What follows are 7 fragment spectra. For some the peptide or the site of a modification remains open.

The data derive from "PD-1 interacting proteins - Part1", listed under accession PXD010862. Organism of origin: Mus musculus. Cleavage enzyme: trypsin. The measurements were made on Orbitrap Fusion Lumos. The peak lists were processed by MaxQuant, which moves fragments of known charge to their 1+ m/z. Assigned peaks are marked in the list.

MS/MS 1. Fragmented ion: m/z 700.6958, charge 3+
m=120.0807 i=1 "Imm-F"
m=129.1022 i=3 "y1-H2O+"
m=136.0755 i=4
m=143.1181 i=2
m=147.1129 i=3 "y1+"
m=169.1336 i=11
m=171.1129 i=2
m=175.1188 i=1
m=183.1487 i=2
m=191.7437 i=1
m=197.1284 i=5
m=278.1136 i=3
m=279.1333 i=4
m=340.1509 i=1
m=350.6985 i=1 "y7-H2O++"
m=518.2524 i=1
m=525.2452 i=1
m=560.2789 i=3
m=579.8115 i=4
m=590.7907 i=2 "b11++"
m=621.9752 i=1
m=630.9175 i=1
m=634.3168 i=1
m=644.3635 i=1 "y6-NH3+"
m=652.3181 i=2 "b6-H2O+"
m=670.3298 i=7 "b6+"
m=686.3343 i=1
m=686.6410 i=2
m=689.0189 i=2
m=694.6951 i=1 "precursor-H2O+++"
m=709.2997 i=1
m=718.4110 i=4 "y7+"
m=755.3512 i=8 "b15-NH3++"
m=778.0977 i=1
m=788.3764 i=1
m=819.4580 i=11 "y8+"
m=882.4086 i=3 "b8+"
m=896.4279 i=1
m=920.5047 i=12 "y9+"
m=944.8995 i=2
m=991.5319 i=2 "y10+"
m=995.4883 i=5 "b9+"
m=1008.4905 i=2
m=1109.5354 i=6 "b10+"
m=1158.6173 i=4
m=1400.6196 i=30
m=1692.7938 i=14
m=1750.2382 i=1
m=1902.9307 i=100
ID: FQGHSIPDINATTGSNVTLK
Est. probability: 0.90

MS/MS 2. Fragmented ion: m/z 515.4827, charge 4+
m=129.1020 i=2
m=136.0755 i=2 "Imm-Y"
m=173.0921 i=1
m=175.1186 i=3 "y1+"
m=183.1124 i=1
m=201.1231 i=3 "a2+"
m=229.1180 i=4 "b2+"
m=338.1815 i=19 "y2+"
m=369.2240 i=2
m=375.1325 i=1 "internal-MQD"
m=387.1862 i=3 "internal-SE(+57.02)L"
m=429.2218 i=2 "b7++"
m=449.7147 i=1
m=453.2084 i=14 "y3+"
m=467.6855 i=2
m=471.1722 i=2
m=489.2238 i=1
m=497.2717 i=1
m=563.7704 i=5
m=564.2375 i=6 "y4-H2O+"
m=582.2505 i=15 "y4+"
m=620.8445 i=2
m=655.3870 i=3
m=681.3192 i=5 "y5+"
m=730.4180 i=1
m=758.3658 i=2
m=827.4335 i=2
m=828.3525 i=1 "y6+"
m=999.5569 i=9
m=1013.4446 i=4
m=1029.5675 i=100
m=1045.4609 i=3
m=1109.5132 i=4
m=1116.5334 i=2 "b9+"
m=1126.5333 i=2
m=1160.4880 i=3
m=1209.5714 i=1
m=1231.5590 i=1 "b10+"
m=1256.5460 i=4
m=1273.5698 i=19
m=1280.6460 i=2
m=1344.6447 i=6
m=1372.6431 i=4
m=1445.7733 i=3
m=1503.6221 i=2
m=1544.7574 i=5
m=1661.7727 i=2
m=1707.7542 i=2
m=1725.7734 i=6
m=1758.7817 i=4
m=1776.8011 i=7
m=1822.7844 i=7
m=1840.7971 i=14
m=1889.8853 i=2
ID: LDSE(+57.02)LKNMQDM(+15.99)VEDYR
Est. probability: 0.25
Could also be: (+57.02)-LDSELKNMQDM(+15.99)VEDYR 0.20; LDSELK(+57.02)NMQDM(+15.99)VEDYR 0.20

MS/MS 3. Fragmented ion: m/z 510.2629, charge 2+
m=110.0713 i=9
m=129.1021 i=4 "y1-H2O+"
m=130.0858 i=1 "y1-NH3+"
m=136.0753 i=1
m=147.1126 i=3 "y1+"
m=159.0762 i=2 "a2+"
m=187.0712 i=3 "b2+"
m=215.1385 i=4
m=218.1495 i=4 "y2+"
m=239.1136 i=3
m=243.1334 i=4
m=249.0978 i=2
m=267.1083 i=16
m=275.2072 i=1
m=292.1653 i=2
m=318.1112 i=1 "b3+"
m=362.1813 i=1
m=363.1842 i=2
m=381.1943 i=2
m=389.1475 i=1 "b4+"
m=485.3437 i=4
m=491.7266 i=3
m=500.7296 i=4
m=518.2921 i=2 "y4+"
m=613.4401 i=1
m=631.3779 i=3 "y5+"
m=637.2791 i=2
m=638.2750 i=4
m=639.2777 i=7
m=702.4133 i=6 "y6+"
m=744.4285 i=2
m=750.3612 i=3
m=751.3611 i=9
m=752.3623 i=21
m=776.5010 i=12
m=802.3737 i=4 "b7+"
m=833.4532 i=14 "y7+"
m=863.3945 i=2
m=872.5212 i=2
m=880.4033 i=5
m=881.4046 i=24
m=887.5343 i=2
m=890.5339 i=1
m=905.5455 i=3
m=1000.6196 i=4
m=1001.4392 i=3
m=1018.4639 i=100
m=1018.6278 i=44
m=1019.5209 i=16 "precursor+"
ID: GEMALK(+57.02)DAK
Est. probability: 0.25
Could also be: GEMALKD(+57.02)AK 0.15

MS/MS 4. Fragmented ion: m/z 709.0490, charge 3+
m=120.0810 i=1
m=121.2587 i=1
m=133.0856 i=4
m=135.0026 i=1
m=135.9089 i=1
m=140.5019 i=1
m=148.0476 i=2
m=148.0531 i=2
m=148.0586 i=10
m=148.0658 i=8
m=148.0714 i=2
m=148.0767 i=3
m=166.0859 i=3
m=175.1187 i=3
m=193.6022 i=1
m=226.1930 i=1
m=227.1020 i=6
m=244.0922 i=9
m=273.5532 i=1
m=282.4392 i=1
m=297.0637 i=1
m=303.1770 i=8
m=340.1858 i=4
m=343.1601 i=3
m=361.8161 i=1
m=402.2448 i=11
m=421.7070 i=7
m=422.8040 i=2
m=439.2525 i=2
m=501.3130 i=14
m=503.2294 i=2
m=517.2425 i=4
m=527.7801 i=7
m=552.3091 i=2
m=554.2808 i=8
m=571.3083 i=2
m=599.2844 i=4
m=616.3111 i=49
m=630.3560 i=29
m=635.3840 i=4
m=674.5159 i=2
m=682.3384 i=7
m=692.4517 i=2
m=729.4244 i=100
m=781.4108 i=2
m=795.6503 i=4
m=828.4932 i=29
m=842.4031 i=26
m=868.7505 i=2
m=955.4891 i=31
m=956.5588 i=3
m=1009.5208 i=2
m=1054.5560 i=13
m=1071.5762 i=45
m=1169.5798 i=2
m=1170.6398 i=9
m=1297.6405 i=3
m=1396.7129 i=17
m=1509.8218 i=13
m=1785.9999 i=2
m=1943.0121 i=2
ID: unassigned

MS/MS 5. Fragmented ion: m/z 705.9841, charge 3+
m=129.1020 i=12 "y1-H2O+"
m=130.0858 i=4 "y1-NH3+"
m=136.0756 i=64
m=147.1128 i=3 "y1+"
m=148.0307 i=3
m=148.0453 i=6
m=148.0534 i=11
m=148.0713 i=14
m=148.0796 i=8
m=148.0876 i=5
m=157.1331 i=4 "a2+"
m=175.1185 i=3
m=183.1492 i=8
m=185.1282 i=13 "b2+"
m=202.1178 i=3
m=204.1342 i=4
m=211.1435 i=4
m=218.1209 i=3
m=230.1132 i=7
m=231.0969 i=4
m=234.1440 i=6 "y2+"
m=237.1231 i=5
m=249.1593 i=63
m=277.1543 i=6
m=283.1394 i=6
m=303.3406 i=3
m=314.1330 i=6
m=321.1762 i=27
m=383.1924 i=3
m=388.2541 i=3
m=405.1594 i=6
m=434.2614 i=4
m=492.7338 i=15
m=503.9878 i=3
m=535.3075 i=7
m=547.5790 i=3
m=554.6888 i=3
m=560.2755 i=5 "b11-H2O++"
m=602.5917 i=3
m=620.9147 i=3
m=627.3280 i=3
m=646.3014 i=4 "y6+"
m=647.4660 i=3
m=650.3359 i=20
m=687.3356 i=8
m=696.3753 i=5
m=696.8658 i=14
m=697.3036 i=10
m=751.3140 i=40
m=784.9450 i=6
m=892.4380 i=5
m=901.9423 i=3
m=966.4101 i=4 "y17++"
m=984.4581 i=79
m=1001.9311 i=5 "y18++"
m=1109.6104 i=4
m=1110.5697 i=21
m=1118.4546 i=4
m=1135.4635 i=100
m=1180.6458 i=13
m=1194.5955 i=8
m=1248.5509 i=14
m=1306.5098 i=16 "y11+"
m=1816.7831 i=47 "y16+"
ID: IADPDAVKPDDW(+31.99)DEDAPSK
Est. probability: 0.35

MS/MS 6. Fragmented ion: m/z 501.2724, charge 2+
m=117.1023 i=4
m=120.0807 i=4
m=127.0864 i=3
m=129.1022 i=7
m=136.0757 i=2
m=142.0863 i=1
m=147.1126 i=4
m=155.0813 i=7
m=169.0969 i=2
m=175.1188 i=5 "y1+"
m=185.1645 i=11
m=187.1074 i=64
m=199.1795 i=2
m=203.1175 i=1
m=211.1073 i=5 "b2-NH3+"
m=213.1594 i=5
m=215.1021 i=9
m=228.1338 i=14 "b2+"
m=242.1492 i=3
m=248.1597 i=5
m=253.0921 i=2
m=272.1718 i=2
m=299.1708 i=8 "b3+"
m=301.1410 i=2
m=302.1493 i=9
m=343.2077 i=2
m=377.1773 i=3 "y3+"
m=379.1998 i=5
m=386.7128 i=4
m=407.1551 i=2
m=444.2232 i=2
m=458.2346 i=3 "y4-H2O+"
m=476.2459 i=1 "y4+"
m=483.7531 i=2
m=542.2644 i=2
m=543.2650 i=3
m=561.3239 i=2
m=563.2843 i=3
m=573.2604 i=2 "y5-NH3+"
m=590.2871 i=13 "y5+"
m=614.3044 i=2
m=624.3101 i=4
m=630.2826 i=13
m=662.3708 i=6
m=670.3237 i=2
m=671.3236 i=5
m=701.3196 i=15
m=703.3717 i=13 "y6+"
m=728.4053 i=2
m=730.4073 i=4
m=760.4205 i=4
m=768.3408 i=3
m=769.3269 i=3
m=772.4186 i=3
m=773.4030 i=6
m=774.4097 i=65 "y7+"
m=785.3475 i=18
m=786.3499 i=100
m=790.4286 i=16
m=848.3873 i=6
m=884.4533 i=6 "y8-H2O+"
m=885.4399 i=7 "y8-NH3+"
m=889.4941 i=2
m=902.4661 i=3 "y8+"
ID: VQAINVS(+27.99)SR
Est. probability: 0.45
Could also be: VQAINVSS(+27.99)R 0.45

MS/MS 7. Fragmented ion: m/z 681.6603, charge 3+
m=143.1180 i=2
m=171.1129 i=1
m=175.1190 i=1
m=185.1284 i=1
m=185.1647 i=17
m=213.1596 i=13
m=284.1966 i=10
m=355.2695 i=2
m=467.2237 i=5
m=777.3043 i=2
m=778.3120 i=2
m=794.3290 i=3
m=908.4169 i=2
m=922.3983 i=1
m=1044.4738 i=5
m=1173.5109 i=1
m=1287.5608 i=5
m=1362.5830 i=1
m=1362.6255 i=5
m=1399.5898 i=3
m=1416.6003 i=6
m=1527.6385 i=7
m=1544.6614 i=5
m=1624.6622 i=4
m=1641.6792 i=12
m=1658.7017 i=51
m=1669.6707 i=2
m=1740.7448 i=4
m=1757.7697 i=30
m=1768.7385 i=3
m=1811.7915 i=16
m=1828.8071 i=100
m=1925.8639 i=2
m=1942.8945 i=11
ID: no reliable match